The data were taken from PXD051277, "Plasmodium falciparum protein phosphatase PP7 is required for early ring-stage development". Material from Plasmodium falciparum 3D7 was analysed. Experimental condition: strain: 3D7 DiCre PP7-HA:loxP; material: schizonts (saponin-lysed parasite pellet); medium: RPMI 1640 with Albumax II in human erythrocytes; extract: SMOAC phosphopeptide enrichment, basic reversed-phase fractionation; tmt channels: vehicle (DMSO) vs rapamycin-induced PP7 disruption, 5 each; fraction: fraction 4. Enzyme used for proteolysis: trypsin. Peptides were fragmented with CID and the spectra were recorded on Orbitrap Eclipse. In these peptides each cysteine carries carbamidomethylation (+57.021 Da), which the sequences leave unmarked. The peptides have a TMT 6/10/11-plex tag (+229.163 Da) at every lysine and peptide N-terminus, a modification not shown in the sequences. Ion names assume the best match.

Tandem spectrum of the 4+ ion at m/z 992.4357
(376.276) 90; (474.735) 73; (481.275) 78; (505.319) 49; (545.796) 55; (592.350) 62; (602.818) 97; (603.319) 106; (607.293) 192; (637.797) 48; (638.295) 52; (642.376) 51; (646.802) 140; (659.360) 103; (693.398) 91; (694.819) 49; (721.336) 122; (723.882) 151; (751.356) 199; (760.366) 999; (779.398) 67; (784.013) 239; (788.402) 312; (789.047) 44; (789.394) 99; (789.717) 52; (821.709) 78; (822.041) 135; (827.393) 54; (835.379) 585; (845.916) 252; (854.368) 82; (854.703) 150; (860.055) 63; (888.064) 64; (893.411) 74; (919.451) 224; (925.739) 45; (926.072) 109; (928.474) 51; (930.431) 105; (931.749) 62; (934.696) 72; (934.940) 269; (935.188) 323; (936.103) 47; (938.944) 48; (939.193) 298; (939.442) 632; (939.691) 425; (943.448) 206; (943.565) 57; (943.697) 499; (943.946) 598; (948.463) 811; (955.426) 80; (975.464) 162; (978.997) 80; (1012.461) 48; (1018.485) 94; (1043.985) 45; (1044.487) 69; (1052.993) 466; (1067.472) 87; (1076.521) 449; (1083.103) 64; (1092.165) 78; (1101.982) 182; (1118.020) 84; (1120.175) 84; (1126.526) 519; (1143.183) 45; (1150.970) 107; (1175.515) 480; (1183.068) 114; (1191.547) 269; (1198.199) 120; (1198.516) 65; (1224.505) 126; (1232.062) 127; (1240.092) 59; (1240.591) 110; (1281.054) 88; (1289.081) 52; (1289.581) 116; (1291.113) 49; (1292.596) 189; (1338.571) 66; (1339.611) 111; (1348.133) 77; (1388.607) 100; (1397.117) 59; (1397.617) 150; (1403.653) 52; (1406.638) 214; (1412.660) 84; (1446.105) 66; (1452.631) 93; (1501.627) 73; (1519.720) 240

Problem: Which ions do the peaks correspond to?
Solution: 376.276 -> y1 +K; 505.319 -> y2 +E; 642.376 -> y3 +H; 481.275 -> y5²⁺ +YR; 545.796 -> y6²⁺ +E; 602.818 -> y7²⁺ +N; 659.360 -> y8²⁺ +L; 723.882 -> y9²⁺ +E; 788.402 -> y10²⁺ +E; 845.916 -> y11²⁺ +D; 919.451 -> y12²⁺ +F; 1067.472 -> y14²⁺ +S[+79.9663]E; 1150.970 -> y15²⁺ +S[+79.9663]; 1224.505 -> y16²⁺ +F; 1281.054 -> y17²⁺ +L; 854.368 -> y17³⁺; 926.072 -> y19³⁺ +TN; 1446.105 -> y20²⁺ +D; 607.293 -> b3 +DFD; 721.336 -> b4 +N; 835.379 -> b5 +N; 948.463 -> b6 +I; 1076.521 -> b7 +Q; 1191.547 -> b8 +D; 1292.596 -> b9 +T; 1406.638 -> b10 +N; 1519.720 -> b11 +L; 779.398 -> y10-H2O²⁺; 975.464 -> y13-NH3²⁺; 1018.485 -> y14-H3PO4²⁺; 1101.982 -> y15-H3PO4²⁺; 1175.515 -> y16-H3PO4²⁺; 1232.062 -> y17-H3PO4²⁺; 1289.081 -> y18-H3PO4²⁺; 1339.611 -> y19-H3PO4²⁺; 1397.117 -> y20-H3PO4²⁺; 1501.627 -> y21-NH3²⁺; 603.319 -> y7²⁺ 13C; 854.703 -> y17³⁺ 13C; 1289.581 -> y18-H3PO4²⁺ 13C; 1397.617 -> y20-H3PO4²⁺ 13C

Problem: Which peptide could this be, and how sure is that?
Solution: DFDNNIQDTNLFS[+79.9663]S[+79.9663]EFDEELNEYRHEK
P(correct): 99%

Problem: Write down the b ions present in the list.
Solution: b3, b4, b5, b6, b7, b8, b9, b10 and b11.

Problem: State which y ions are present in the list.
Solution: y1, y2, y3, y5, y6, y7, y8, y9, y10, y11, y12, y14, y15, y16, y17, y19 and y20.

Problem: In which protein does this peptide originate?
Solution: Uncharacterized protein (PF3D7_1138700, Q8IHX8), residues 214 to 240.

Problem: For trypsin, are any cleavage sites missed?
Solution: The peptide has 1, after R24.